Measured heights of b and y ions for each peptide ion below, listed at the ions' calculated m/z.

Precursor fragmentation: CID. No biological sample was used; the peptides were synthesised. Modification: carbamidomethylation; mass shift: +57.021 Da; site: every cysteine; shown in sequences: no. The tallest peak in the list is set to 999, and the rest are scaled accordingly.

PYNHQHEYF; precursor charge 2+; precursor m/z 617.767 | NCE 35
261.123 30 b(2) / 329.150 100 y(2) / 375.166 70 b(3) / 389.175 30 b(6) 2+ / 453.696 330 b(7) 2+ / 458.192 30 y(3) / 487.709 20 y(7) 2+ / 512.225 90 b(4) / 535.228 999 b(8) 2+ / 569.241 40 y(8) 2+ /
595.251 130 y(4) / 640.284 60 b(5) / 723.310 30 y(5) / 777.343 130 b(6) / 860.369 60 y(6) / 906.385 180 b(7) / 974.411 50 y(7)

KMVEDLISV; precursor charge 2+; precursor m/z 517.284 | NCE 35
205.118 440 y(2) / 318.202 50 y(3) / 359.211 40 b(3) / 415.228 40 b(7) 2+ / 431.286 20 y(4) / 458.744 250 b(8) 2+ / 488.254 50 b(4) / 546.313 20 y(5) / 603.281 30 b(5) / 675.356 30 y(6) /
716.365 100 b(6) / 774.424 10 y(7) / 829.449 999 b(7) / 916.481 230 b(8)

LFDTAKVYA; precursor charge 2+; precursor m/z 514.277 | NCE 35
253.118 140 y(2) / 261.160 310 b(2) / 352.187 20 y(3) / 376.187 120 b(3) / 388.221 10 b(7) 2+ / 457.735 30 y(8) 2+ / 469.753 320 b(8) 2+ / 477.234 80 b(4) / 480.282 80 y(4) / 548.271 70 b(5) /
551.319 120 y(5) / 652.366 160 y(6) / 676.366 40 b(6) / 767.393 999 y(7) / 775.435 270 b(7) / 914.462 40 y(8) / 938.498 180 b(8)